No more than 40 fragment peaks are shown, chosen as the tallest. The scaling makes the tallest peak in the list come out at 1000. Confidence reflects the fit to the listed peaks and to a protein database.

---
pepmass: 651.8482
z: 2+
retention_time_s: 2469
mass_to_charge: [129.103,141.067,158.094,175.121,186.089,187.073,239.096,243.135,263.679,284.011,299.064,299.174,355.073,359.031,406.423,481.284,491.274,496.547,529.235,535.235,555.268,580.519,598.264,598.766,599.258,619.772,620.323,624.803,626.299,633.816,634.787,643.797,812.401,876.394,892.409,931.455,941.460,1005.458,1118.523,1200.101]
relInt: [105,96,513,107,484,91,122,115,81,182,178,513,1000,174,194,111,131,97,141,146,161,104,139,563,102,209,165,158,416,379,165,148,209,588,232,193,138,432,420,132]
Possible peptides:
1. ALLQKN(deam)VEC(cam)AR [25%]
2. ALLQ(deam)KNVEC(cam)AR [15%]
3. something else [60%]
What each peak is for the first candidate: 158.094 (y1-NH3); 175.121 (y1); 535.235 (y4); 1005.458 (y8)

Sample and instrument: The sample material stems from Homo sapiens. The protease used was trypsin. Ions fragmented via HCD.